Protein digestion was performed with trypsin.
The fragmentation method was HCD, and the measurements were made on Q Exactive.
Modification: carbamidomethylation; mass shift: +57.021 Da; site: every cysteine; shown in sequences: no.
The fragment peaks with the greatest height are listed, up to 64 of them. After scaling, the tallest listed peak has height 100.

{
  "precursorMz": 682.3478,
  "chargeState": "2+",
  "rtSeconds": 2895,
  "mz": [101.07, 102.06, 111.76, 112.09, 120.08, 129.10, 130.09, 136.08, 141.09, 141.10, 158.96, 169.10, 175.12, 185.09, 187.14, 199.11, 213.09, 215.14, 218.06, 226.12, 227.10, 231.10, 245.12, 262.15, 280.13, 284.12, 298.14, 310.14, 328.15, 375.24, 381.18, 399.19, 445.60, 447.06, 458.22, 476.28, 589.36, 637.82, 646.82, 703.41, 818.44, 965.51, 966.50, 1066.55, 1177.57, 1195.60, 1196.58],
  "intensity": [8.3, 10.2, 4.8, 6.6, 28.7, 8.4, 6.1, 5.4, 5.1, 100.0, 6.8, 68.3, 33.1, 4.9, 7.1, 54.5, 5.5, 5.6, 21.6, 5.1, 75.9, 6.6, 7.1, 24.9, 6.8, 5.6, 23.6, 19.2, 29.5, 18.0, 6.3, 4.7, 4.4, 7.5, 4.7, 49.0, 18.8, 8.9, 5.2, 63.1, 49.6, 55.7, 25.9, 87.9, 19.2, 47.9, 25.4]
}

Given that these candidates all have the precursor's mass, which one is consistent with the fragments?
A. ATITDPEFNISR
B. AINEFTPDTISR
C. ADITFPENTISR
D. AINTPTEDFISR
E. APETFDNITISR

E fits best. Ion types: b and y; matched: 4 for A, 5 for B, 5 for C, 4 for D and 13 for E.

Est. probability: 0.99
Ions assigned:
102.06 → immonium E
112.09 → immonium R-NH3
120.08 → immonium F
141.10 → a2
169.10 → b2
175.12 → y1
187.14 → internal IT-CO
199.11 → internal PE-CO
213.09 → internal ET-H2O
215.14 → internal IT
227.10 → internal PE
231.10 → internal ET
245.12 → y2-NH3
262.15 → y2
280.13 → b3-H2O
298.14 → b3
310.14 → internal PET-H2O
328.15 → internal PET
375.24 → y3
381.18 → b4-H2O
399.19 → b4
476.28 → y4
589.36 → y5
637.82 → y11-H2O^2
703.41 → y6
818.44 → y7
965.51 → y8
1066.55 → y9
1195.60 → y10